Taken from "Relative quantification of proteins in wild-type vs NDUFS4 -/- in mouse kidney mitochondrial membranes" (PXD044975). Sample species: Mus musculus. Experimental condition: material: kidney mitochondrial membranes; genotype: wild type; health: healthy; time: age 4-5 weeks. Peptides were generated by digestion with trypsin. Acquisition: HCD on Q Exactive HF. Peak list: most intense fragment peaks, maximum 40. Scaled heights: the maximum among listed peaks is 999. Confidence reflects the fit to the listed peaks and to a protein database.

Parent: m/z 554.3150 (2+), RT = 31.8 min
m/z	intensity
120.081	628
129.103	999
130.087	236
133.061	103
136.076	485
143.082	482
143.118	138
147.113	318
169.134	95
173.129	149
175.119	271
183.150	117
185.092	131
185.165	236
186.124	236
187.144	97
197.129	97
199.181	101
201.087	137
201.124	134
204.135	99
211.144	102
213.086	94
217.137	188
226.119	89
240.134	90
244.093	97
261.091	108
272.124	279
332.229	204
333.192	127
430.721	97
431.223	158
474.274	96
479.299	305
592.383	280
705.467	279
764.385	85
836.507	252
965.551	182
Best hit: AAEMLLFGKK, 98%
Modifications: none
Calculated monoisotopic mass: 1106.6158 Da
Matched intensity: 61%
Peak identities: [(129.10, "y1-H2O"), (120.08, "imm F"), (143.08, "b2"), (147.11, "y1"), (479.30, "y4"), (592.38, "y5"), (705.47, "y6"), (272.12, "b3"), (836.51, "y7"), (130.09, "y1-NH3"), (186.12, "internal GK"), (332.23, "y3"), (965.55, "y8"), (201.09, "internal AE"), (333.19, "internal FGK"), (261.09, "internal EM"), (474.27, "y8-H2O++")]